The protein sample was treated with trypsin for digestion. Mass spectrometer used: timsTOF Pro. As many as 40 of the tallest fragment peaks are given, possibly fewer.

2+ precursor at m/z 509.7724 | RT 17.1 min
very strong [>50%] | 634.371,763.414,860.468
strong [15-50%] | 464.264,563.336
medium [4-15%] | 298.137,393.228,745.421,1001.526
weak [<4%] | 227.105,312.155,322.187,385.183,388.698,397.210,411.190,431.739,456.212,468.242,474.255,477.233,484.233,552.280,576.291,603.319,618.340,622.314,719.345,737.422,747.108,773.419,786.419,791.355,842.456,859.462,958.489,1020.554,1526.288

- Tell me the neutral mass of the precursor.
  By the relation M = (m/z − 1.00728) × 2, M is 1017.530 Da.

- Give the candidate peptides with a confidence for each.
  ASPEAVAAFR
Conf.: near certain

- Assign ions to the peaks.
  227.11 (internal PE), 322.19 (y2), 393.23 (y3), 397.21 (internal PEAV), 456.21 (b5), 464.26 (y4), 474.26 (y9^2), 563.34 (y5), 634.37 (y6), 763.41 (y7), 842.46 (y8-H2O), 860.47 (y8)

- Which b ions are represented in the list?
  b5.

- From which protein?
  Phosphoglycerate kinase (AM587_10005329, W2GFK5), residues 139 to 148.